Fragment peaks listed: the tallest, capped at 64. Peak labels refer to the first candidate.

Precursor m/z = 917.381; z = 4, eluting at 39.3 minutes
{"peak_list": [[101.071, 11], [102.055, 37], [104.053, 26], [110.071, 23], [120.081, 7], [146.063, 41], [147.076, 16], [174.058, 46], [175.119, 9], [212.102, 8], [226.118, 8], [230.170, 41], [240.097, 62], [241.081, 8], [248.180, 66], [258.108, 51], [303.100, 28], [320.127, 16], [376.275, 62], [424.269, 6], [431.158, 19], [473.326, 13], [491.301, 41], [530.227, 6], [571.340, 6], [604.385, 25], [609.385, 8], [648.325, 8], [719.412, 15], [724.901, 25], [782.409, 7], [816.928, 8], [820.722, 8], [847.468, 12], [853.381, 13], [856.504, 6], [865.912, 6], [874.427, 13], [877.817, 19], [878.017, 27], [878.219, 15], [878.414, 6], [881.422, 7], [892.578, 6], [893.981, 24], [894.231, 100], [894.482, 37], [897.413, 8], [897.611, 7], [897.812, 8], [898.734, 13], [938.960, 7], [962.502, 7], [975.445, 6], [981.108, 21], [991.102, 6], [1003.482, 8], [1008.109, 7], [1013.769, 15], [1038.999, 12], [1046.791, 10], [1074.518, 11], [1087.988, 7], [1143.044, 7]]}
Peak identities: {"376.275": "y1", "491.301": "y2", "604.385": "y3", "719.412": "y4", "847.468": "y5", "962.502": "y6", "724.901": "y8^2", "782.409": "y9^2", "865.912": "y10^2", "1087.988": "y14^2", "174.058": "b1", "303.100": "b2", "431.158": "b3", "530.227": "b4", "1074.518": "y7-NH3", "816.928": "y10-H3PO4^2", "938.960": "y12-H3PO4^2", "1003.482": "y13-H3PO4^2", "1038.999": "y14-H3PO4^2", "1143.044": "y16-H3PO4^2", "146.063": "a1", "101.071": "imm. Q", "102.055": "imm. E", "104.053": "imm. M", "110.071": "imm. H", "230.170": "whole tag"}
Candidate sequences:
1. (ac)-MEQVS(ph)DDELDHAAEEDS(ph)DK(tmt)EDQDLDK(tmt) (very high, 99%)
Molecular formula: C137[13C]8H228N34[15N]2O68P2S
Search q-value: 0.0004
Protein match: Ras-associated and pleckstrin homology domains-containing protein 1b isoform 1 (raph1b, A0A8M3AQ39)
Position in protein: 1-26
Protein's organism: Danio rerio
Order not fixed by the main ion series: S5-A12, A13-D16, K19-E20

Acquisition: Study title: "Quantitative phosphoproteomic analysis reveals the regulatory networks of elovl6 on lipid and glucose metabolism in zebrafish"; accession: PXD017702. Sample organism: Danio rerio. Recorded for this sample: material: liver; extract: IMAC phosphopeptide enrichment; tmt mix: wild type and elovl6 knockout livers. Enzyme: trypsin. Note that the data were acquired on Q Exactive Plus with HCD fragmentation.